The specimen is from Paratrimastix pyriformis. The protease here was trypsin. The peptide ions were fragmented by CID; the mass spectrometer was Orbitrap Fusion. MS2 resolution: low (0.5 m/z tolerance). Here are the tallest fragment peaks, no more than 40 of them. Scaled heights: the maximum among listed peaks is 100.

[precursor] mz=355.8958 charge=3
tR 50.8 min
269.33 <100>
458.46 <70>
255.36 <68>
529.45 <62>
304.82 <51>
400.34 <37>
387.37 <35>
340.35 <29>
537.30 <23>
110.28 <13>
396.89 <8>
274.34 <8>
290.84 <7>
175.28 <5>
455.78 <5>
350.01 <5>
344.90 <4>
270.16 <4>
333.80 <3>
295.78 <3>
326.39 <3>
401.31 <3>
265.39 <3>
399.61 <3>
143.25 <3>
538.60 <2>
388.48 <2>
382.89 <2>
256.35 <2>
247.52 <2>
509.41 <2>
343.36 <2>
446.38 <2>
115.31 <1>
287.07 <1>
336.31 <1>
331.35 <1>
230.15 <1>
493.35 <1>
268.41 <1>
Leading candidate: (+229.16)-LGHAALVR
Probability: 0.99
Runners-up: none
Calculated mass: 1064.6658 Da; Share of listed intensity explained: 78%; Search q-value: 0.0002; Taxon: Paratrimastix pyriformis; Order taken from the database: L1-G2
Labelled peaks: 110.28: immonium H, 175.28: y_1, 265.39: y_5²⁺, 269.33: b_3²⁺, 274.34: y_2, 304.82: b_4²⁺, 333.80: y_6²⁺, 340.35: b_5²⁺, 387.37: y_3, 388.48: y_3 iso1, 396.89: b_6²⁺, 400.34: b_2, 401.31: b_2 iso1, 458.46: y_4, 529.45: y_5, 537.30: b_3